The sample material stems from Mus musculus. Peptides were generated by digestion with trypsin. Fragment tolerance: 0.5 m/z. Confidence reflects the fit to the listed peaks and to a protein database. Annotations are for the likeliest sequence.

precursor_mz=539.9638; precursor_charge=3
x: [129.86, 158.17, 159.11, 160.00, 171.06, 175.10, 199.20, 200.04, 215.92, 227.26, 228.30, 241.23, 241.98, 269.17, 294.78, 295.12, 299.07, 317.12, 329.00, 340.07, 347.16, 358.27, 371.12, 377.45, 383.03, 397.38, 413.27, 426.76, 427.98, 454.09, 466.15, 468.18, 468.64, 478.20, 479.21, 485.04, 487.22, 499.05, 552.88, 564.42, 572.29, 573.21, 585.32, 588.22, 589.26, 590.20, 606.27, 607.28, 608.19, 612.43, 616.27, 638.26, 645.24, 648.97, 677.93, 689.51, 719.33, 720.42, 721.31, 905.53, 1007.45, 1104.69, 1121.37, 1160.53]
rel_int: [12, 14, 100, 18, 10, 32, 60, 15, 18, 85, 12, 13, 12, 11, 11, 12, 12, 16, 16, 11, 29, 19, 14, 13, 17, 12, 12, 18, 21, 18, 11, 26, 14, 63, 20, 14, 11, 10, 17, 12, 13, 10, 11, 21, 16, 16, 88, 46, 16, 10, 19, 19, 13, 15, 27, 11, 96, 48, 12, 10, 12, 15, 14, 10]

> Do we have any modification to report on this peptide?
None.

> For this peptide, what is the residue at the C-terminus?
R, that is, arginine.

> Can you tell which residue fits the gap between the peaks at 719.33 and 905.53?
The step is 186.20; tryptophan (W) has residue mass 186.08 and matches it.

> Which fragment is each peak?
immonium W at 159.11; y(6) at 719.33; y(5) at 606.27; b(2) at 227.26; y(4) at 478.20; a(2) at 199.20; y(6) M+1 at 720.42; y(5) M+1 at 607.28; y(1) at 175.10; y(3) at 347.16; y(5)-H2O at 588.22; y(4) M+1 at 479.21; b(4) at 397.38; b(6) at 612.43; y(7) at 905.53

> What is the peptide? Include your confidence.
LIVATNTWLQMATR
Certainty: firm, 99%

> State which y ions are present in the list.
y1, y3, y4, y5, y6 and y7.